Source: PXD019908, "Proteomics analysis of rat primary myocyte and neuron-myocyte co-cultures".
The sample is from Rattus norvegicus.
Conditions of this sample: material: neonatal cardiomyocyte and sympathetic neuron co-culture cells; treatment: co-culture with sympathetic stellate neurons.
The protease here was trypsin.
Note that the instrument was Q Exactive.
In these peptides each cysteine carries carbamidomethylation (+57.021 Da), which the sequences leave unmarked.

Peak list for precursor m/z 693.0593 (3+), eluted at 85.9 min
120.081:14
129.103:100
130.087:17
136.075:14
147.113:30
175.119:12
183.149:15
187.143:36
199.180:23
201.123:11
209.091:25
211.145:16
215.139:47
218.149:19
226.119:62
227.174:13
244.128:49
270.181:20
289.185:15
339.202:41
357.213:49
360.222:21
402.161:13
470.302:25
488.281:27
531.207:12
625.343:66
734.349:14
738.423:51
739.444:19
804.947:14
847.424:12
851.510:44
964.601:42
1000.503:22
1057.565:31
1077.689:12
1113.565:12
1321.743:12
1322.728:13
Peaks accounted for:
mz,ion
147.113,y1
218.149,y2
289.185,y3
360.222,y4
488.281,y5
625.343,y6
738.423,y7
851.510,y8
964.601,y9
1077.689,y10
1321.743,y12
244.128,b2
357.213,b3
470.302,b4
1000.503,b9
1113.565,b10
129.103,y1-18
130.087,y1-17
201.123,y2-17
226.119,b2-18
339.202,b3-18
1322.728,b12-17
199.180,internal LL-28
227.174,internal LL
402.161,internal SAQD
Sequence: DKLLSAQDEILLLHQAAAK
Probability: 99%
Backbone bonds with an ion: 14 of 18
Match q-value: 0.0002